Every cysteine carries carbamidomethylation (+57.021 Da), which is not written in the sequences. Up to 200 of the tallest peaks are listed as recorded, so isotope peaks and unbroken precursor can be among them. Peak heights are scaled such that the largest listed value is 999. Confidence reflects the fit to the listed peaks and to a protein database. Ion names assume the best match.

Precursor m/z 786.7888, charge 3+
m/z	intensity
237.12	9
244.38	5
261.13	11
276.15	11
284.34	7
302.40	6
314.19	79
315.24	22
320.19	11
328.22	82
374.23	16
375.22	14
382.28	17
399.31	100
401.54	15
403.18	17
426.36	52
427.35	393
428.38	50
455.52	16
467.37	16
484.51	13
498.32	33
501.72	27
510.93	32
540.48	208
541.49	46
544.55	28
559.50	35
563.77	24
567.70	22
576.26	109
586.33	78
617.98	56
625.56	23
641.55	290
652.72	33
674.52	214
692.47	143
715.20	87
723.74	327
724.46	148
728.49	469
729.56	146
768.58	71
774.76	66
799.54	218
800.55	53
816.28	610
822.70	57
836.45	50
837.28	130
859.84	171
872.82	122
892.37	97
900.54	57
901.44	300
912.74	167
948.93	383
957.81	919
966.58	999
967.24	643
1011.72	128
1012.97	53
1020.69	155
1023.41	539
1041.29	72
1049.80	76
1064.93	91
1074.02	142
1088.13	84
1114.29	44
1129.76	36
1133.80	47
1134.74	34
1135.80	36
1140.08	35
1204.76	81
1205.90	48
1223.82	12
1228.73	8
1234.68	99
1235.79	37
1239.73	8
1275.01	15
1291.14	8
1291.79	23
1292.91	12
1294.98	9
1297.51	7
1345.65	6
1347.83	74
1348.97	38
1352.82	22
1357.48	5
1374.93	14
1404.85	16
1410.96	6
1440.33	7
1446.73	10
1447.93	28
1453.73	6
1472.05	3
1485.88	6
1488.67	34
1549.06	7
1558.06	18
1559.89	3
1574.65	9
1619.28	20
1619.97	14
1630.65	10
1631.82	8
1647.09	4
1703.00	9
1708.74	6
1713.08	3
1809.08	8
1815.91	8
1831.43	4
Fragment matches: 328.22 -> a4, 427.35 -> a5, 540.48 -> b12-18^2+ or a6, 625.56 -> b7, 641.55 -> b15^2+, 774.76 -> y16^2+, 799.54 -> b18-18^2+, 1041.29 -> b22-18^2+, 1133.80 -> y10, 1134.74 -> y10 M+1, 1204.76 -> y11, 1205.90 -> y11 M+1
Rank 1: VGAKVIGWGAASGAGLYGLEKILK (confidence 90%)
Elemental formula: C110H180N28O29
Monoisotopic mass: 2357.3471 Da
Share of listed intensity explained: 14%
Organism: Staphylococcus aureus
Residues whose order the peaks leave open: V1-G7, G9-G13, L16-K24

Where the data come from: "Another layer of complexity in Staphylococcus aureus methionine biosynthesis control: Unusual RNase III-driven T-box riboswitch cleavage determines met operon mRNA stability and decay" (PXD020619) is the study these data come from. Sample organism: Staphylococcus aureus subsp. aureus str. Newman. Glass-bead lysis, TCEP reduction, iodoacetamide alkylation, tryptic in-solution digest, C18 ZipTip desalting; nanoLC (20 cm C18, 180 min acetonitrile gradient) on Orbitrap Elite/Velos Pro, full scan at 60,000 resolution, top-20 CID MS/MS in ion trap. Sample conditions: strain: Newman; material: cells; medium: chemically defined medium without methionine; treatment: methionine addition after methionine deprivation; dose: 10 mM methionine. Proteins were digested with trypsin. The fragment scans are low resolution (about ±0.5 m/z).